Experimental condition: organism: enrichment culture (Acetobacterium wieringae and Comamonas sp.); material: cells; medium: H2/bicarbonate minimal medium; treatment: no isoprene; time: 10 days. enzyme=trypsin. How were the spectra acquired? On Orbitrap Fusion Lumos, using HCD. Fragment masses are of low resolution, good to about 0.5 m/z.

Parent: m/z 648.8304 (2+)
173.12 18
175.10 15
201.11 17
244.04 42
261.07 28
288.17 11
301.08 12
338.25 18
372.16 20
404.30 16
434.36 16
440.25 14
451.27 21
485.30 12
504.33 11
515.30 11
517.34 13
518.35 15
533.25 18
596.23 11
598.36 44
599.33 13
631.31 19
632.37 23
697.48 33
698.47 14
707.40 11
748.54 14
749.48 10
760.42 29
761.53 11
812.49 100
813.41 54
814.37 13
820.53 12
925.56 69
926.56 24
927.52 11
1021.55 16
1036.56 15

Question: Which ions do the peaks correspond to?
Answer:
175.10,y1
338.25,y2
451.27,y3
598.36,y4
697.48,y5
812.49,y6
925.56,y7
244.04,b3
372.16,b4
485.30,b5
434.36,y3-NH3
1036.56,y8-NH3
599.33,y4 M+1
698.47,y5 M+1
813.41,y6 M+1
926.56,y7 M+1

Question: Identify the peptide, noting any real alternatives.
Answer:
1) AGDQIDVFIYR - 99%

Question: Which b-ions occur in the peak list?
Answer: b3, b4 and b5.

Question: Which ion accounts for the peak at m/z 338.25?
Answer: The annotation at m/z 338.25 is y2, which stands for the last 2 residues (YR), charge 1+.

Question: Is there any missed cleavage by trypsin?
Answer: No site was missed.